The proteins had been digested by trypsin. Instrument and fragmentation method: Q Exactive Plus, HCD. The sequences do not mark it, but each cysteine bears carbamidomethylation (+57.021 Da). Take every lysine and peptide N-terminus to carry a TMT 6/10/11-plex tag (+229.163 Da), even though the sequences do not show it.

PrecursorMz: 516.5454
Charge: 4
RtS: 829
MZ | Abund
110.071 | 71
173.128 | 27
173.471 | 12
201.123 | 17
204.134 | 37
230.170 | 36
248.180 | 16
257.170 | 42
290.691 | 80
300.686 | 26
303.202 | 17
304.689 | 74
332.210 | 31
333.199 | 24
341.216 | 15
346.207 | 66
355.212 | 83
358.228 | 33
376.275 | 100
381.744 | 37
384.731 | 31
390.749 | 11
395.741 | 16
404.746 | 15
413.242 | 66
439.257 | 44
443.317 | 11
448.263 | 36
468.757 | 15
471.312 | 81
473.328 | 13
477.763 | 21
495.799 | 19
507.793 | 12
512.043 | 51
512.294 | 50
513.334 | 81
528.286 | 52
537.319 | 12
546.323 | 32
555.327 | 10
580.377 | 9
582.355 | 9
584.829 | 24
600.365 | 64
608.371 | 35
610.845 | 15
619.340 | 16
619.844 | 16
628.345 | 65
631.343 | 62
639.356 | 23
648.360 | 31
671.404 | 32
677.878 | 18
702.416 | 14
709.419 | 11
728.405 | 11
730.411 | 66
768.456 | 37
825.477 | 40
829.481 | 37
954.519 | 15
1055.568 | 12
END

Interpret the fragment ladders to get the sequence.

The precursor at m/z 516.5454, charge 4+, has a neutral mass of 2062.152 Da.

Stepping through the y ions from the C-terminus, beginning from water plus a proton (19.018):
y1 376.275: +357.257 = K(+229.16)
y2 513.334: +137.059 = H
y3 600.365: +87.031 = S
y4 671.404: +71.039 = A
y5 768.456: +97.052 = P
y6 825.477: +57.021 = G
y7 954.519: +129.042 = E
y8 1055.568: +101.049 = T
Remainder from the last y ion to MH+: 1007.59 = a gap (residues unknown)

b ions, from the N-terminus, starting at a proton (1.007):
b1 358.228: +357.221 = Q with the terminal +229.16
b2 471.312: +113.084 = L/I
b3 608.371: +137.059 = H
b4 709.419: +101.048 = T

Across the two ladders, b 709.419 to the complement of y 1055.568: 299.18 = a gap that fits L/I + W (order open)

These singly charged ions give only part of the sequence: QLHT{299.18}TEGPASHK. Read L as L or I.

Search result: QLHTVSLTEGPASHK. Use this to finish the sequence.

VSL accounts for the 299.18 gap (calc. 299.185).
The peptide's calculated mass is 2062.158 Da.

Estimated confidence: 99%
Ions assigned: {"110.07": "immonium H", "173.13": "TV-CO internal", "201.12": "TV internal", "230.17": "tag ion", "257.17": "y2++", "300.69": "y3++", "304.69": "b3++", "346.21": "b4-H2O++", "355.21": "b4++", "358.23": "b1", "376.28": "y1", "384.73": "y5++", "395.74": "b5-H2O++", "404.75": "b5++", "413.24": "y6++", "439.26": "b6-H2O++", "443.32": "a2", "448.26": "b6++", "468.76": "y7-H2O++", "471.31": "b2", "477.76": "y7++", "495.80": "b7-H2O++", "512.04": "parent-H2O++++", "512.29": "parent-NH3++++", "513.33": "y2", "528.29": "y8++", "546.32": "b8-H2O++", "555.33": "b8++", "580.38": "a3", "582.36": "y3-H2O", "584.83": "y9++", "600.37": "y3", "608.37": "b3", "610.85": "b9-H2O++", "619.34": "y10-H2O++", "619.84": "b9++", "628.35": "y10++", "639.36": "b10-H2O++", "648.36": "b10++", "671.40": "y4", "677.88": "y11++", "709.42": "b4", "728.41": "y12++", "768.46": "y5", "825.48": "y6", "954.52": "y7", "1055.57": "y8"}